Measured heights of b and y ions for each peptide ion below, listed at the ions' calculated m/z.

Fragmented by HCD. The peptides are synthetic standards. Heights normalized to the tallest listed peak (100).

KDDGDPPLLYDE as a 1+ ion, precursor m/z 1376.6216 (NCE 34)
244.129:2 [b2]
263.087:1 [y2]
359.156:2 [b3]
416.178:2 [b4]
426.151:2 [y3]
531.205:14 [b5]
539.235:1 [y4]
628.257:4 [b6]
725.310:2 [b7]
749.372:7 [y6]
838.394:11 [b8]
846.424:100 [y7]
951.478:13 [b9]
1114.542:4 [b10]
1229.568:2 [b11]

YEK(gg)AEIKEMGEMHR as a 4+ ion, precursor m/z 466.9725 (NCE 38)
156.593:13 [y2^2]
175.119:82 [y1]
222.113:14 [y3^2]
293.113:14 [b2]
312.178:49 [y2]
326.175:4 [b7^3]
380.665:9 [y6^2]
443.218:74 [y3]
444.213:14 [y11^3]
509.234:32 [y8^2]
535.251:5 [b3]
565.776:13 [y9^2]
572.261:18 [y4]
629.282:100 [y5]
630.297:34 [y10^2]
665.816:17 [y11^2]
735.331:6 [b5]
760.323:81 [y6]
889.365:73 [y7]
1017.460:22 [y8]
1130.545:7 [y9]
1259.587:3 [y10]

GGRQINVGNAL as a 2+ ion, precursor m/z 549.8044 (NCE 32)
132.102:40 [y1]
203.139:65 [y2]
313.672:13 [b6^2]
363.206:12 [b7^2]
391.717:15 [b8^2]
399.210:21 [b4]
448.738:25 [b9^2]
473.272:7 [y5]
484.257:100 [b10^2]
492.783:7 [y9^2]
512.294:34 [b5]
626.337:99 [b6]
725.405:87 [b7]
782.427:76 [b8]
896.470:86 [b9]
967.507:31 [b10]

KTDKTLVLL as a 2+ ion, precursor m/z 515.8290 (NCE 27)
132.102:17 [y1]
230.150:4 [b2]
245.186:78 [y2]
344.205:4 [b6^2]
344.254:2 [y3]
345.177:7 [b3]
393.740:24 [b7^2]
450.282:89 [b8^2]
473.272:9 [b4]
574.320:4 [b5]
686.481:4 [y6]
687.404:24 [b6]
786.472:100 [b7]
801.508:17 [y7]
899.556:28 [b8]
902.556:30 [y8]

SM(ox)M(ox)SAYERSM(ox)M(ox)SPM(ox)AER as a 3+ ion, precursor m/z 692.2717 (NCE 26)
235.075:38 [b2]
310.147:4 [y5^2]
382.110:12 [b3]
469.142:7 [b4]
540.179:6 [b5]
611.730:3 [b10^2]
619.287:9 [y5]
622.265:9 [y10^2]
685.248:3 [b11^2]
686.786:16 [y11^2]
703.243:2 [b6]
706.319:4 [y6]
728.764:4 [b12^2]
768.318:45 [y12^2]
803.837:31 [y13^2]
847.353:61 [y14^2]
853.354:3 [y7]
920.870:100 [y15^2]
988.386:2 [b8]
1087.422:2 [y9]

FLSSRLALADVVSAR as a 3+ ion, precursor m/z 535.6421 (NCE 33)
175.119:5 [y1]
246.156:1 [y2]
261.160:7 [b2]
333.188:11 [y3]
388.227:1 [b7^2]
432.257:22 [y4]
531.325:14 [y5]
591.325:1 [b5]
629.367:5 [y12^2]
646.352:15 [y6]
672.883:100 [y13^2]
717.389:10 [y7]
729.425:17 [y14^2]
775.446:8 [b7]
830.473:3 [y8]
888.530:4 [b8]
901.510:1 [y9]
959.567:1 [b9]
1014.594:1 [y10]
1074.594:7 [b10]

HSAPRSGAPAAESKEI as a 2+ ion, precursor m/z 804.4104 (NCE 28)
225.098:14 [b2]
296.135:7 [b3]
389.239:9 [y3]
476.271:16 [y4]
502.257:4 [b11^2]
566.778:13 [b12^2]
610.294:13 [b13^2]
674.342:79 [b14^2]
676.351:2 [y6]
692.365:4 [y14^2]
735.881:14 [y15^2]
738.863:100 [b15^2]
764.380:15 [b8]
844.441:7 [y8]
932.470:5 [b10]
1003.507:9 [b11]
1132.549:24 [b12]
1219.581:6 [b13]
1312.686:5 [y13]
1383.723:6 [y14]
1470.755:4 [y15]

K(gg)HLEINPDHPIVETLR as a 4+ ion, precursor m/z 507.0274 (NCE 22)
175.119:2 [y1]
190.606:1 [b2^2]
247.148:3 [b3^2]
311.669:6 [b4^2]
368.211:8 [b5^2]
380.204:6 [b2]
389.251:3 [y3]
392.884:16 [y10^3]
400.204:3 [b9^3]
414.253:27 [y7^2]
425.233:21 [b6^2]
430.898:6 [y11^3]
468.593:4 [y12^3]
470.249:4 [b11^3]
482.782:7 [y8^2]
503.272:23 [b12^3]
518.293:7 [y4]
531.272:1 [b8^2]
540.296:2 [y9^2]
549.302:4 [y14^3]
588.822:100 [y10^2]
594.988:12 [y15^3]
599.802:9 [b9^2]
617.362:10 [y5]
622.331:12 [b4]
645.844:31 [y11^2]
702.386:10 [y12^2]
704.870:2 [b11^2]
735.415:7 [b5]
766.907:5 [y13^2]
823.449:4 [y14^2]
827.499:8 [y7]
849.458:3 [b6]

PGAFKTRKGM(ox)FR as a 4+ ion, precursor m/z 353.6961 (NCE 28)
155.081:11 [b2]
175.119:5 [y1]
226.119:17 [b3]
304.501:2 [y7^3]
322.187:8 [y2]
347.199:3 [y8^3]
373.187:3 [b4]
396.222:32 [y9^3]
405.724:4 [y6^2]
419.901:23 [y10^3]
438.908:100 [y11^3]
456.248:38 [y7^2]
520.295:30 [y8^2]
593.829:24 [y9^2]
654.339:1 [y5]